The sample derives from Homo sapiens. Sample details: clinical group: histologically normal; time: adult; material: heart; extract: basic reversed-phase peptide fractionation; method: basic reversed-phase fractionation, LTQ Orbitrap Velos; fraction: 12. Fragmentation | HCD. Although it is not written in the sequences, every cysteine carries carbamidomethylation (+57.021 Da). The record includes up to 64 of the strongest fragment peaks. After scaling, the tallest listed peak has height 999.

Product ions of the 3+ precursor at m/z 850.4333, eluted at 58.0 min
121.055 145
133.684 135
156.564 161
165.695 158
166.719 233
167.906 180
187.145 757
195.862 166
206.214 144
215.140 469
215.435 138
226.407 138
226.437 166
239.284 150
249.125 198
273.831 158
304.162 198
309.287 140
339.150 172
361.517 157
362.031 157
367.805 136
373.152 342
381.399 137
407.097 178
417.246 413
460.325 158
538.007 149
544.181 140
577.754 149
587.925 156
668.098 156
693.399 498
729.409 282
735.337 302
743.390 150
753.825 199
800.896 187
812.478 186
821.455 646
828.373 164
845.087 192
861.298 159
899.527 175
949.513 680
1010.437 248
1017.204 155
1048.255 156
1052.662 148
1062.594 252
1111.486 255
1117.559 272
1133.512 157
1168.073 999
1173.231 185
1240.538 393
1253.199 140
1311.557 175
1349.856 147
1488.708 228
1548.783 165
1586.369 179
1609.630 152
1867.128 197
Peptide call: TLTWARPESDGGSEIQQYILER
Confidence in the match: fairly high
Also possible: none in contention
Modified residues: none | Molecular formula: C111H173N31O38 | Error: +8.7 ppm | Bonds covered: 9 of 21 | Protein match: Titin (TTN, Q8WZ42) | Protein positions: 29096-29117 | Taxon: Homo sapiens
Interpreted peaks: 187.15 (a2); 215.14 (b2); 304.16 (y2); 417.25 (y3); 693.40 (y5); 729.41 (b6); 735.34 (b14-H2O^2); 800.90 (b15^2); 821.46 (y6); 949.51 (y7); 1062.59 (y8); 1117.56 (y19^2); 1168.07 (y20^2)